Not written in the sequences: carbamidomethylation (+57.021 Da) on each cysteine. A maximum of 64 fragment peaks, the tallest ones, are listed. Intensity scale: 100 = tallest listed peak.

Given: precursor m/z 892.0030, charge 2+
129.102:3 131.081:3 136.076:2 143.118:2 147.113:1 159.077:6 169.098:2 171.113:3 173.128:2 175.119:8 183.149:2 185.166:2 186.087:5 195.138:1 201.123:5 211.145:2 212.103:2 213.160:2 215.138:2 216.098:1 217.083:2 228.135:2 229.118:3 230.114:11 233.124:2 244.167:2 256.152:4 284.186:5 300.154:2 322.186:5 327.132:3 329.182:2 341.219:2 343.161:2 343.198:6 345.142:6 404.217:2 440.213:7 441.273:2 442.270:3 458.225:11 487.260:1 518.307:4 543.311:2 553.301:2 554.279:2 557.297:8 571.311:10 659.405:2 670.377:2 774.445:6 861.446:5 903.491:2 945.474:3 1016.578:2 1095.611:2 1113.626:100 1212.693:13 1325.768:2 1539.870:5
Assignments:
175.119: y1
774.445: y8
903.491: y9
1016.578: y10
1113.626: y11
1212.693: y12
1325.768: y13
229.118: b2
458.225: b4
571.311: b5
670.377: b6
1095.611: y11-H2O
440.213: b4-H2O
553.301: b5-H2O
554.279: b5-NH3
201.123: a2
543.311: a5
131.081: int(SA-CO)
159.077: int(SA)
183.149: int(PL-CO)
185.166: int(LV-CO)
211.145: int(PL)
212.103: int(TQ-H2O)
213.160: int(LV)
215.138: int(TL)
216.098: int(GSA)
217.083: int(DT)
230.114: int(TQ)
300.154: int(LEG)
327.132: int(DTQ-H2O)
341.219: int(QLV)
343.198: int(TQL)
345.142: int(DTQ)
Likeliest peptide: LDTQLVPLEGGSATLLR, probability 99%
Modifications: none; Calculated mass: 1781.9887 Da; Precursor error: +1.5 ppm; Share of listed intensity explained: 75%; Bond coverage: 8 of 16; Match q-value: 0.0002; Source protein: Serine/threonine protein kinase (MXAN_5696, Q1D0I9); Location: 628-644; Protein's organism: Myxococcus xanthus; Observed mass: 1781.991 Da; Order not fixed by the main ion series: L1-D2, T3-Q4, G10-L16

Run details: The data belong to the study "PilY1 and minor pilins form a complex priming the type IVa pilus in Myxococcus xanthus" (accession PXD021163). Sample species: Myxococcus xanthus DK 1622. Conditions of this sample: strain: DK1622 derivative. Protein cleavage by trypsin. The instrument was Q Exactive.